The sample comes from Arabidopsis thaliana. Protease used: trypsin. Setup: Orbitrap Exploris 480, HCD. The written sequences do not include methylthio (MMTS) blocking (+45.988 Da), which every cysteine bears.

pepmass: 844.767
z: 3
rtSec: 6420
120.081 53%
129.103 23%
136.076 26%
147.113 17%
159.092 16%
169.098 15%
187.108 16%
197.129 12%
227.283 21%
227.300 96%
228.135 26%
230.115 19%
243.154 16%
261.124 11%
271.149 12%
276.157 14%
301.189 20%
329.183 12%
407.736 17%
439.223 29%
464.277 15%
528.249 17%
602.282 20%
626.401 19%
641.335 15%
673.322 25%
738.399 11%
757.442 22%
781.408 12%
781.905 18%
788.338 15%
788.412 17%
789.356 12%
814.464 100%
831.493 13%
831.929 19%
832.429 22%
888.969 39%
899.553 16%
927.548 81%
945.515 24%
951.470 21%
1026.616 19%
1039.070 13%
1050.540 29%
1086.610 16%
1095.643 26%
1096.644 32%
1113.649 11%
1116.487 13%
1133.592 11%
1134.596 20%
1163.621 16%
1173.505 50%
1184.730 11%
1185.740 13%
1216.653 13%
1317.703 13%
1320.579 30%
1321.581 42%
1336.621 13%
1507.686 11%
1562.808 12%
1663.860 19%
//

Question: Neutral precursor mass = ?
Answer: 2531.279 Da, calculated as (m/z − 1.00728) × 3.

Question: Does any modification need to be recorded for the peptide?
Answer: No.

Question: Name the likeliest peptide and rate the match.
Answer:
#1 RVVITGMGLVSVFGNDVDAYYEK (confidence 99%)

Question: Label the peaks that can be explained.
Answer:
| m/z | ion |
|---|---|
| 120.081 | b2-NH3^2 |
| 129.103 | y1-H2O |
| 136.076 | imm. Y |
| 147.113 | y1 |
| 169.098 | VS-H2O internal |
| 187.108 | VS internal |
| 276.157 | y2 |
| 407.736 | b8^2 |
| 439.223 | y3 |
| 464.277 | b9^2 |
| 602.282 | y4 |
| 626.401 | b6 |
| 673.322 | y5 |
| 757.442 | b7 |
| 814.464 | b8 |
| 899.553 | a9 |
| 927.548 | b9 |
| 1026.616 | b10 |
| 1095.643 | b11-H2O |
| 1096.644 | b11-H2O+i |
| 1113.649 | b11 |
| 1116.487 | y9 |
| 1173.505 | y10 |
| 1320.579 | y11 |
| 1321.581 | y11+i |